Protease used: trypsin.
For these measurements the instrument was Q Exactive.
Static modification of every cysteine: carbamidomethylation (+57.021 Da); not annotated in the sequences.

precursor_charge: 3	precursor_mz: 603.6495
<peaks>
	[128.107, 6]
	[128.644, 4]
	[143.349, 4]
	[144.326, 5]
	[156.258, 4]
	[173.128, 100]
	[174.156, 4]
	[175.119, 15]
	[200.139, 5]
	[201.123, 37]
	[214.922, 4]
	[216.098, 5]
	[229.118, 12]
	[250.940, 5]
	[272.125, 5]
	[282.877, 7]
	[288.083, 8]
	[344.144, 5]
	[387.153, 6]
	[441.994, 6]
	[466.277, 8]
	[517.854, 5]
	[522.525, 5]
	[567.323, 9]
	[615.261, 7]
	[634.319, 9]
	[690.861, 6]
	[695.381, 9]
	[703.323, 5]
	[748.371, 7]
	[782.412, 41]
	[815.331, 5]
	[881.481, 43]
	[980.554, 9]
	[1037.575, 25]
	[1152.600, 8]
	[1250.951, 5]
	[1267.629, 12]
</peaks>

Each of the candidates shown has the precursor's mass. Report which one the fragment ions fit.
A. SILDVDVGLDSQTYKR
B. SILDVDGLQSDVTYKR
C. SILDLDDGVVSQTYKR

SILDLDDGVVSQTYKR, option C.

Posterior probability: 99%
Fragment assignments: a2 at 173.128 | y7 at 881.481 | y6 at 782.412 | b2 at 201.123 | y9 at 1037.575 | y1 at 175.119 | internal LD at 229.118 | y11 at 1267.629 | y11++ at 634.319 | y5 at 695.381 | y4 at 567.323 | y8 at 980.554 | y10 at 1152.600 | y3 at 466.277 | internal DDG at 288.083 | y13++ at 748.371 | internal DDGV at 387.153 | y12++ at 690.861 | internal DLD at 344.144 | internal DGV at 272.125 | internal SQ at 216.098